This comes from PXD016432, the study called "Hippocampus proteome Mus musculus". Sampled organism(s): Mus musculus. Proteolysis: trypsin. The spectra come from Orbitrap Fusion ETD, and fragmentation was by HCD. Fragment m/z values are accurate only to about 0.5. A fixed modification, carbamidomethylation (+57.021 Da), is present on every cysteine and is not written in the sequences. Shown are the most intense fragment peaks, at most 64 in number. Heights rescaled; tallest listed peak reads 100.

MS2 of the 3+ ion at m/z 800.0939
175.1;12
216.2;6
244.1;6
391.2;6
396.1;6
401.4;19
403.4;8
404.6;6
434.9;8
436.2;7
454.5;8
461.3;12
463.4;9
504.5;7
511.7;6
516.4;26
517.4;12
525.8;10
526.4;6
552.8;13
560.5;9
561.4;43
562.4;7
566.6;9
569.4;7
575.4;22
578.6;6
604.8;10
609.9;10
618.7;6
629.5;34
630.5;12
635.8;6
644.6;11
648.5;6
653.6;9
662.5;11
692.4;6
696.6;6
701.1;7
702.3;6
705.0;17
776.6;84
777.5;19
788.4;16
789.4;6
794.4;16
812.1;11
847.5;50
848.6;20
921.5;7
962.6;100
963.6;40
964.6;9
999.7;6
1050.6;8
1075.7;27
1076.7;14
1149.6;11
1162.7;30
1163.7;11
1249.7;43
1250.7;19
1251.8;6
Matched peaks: 175.1 = y1+ +R | 401.4 = y3+ +LI | 516.4 = y4+ +D | 629.5 = y5+ +L | 847.5 = y7+ +AF | 962.6 = y8+ +D | 1075.7 = y9+ +L | 1162.7 = y10+ +S | 1249.7 = y11+ +S | 692.4 = b7+ | 921.5 = b9+ +ND | 461.3 = b9++ | 1050.6 = b10+ +E | 525.8 = b10++ | 1149.6 = b11+ +V | 575.4 = b11++ | 662.5 = b13++ +SS | 812.1 = b16++ +LDA | 999.7 = b19++ +FLD | 566.6 = b11-H2O++ | 609.9 = b12-H2O++ | 653.6 = b13-H2O++ | 776.6 = y6+ or b15++ | 794.4 = p-H2O+++ | 517.4 = y4+ M+1 | 630.5 = y5+ M+1 | 848.6 = y7+ M+1 | 963.6 = y8+ M+1 | 1076.7 = y9+ M+1 | 1163.7 = y10+ M+1 | 1250.7 = y11+ M+1
Matches: {"[Gln->pyro-Glu]-QLGPGKKNDEVSSLDAFLDLIR": "almost certain"}
PTMs: cyclisation to pyroglutamate on the N-terminus
Calculated mass: 2397.2540 Da
Error: +2.5 ppm
Intensity explained: 70%
Backbone bonds with an ion: 13 of 21
Protein match: Excitatory amino acid transporter 2 (Slc1a2, P43006)
Residues: 152-173
Species: Mus musculus
Neutral mass: 2397.260 Da
Order taken from the database: Q1-K7, N8-D9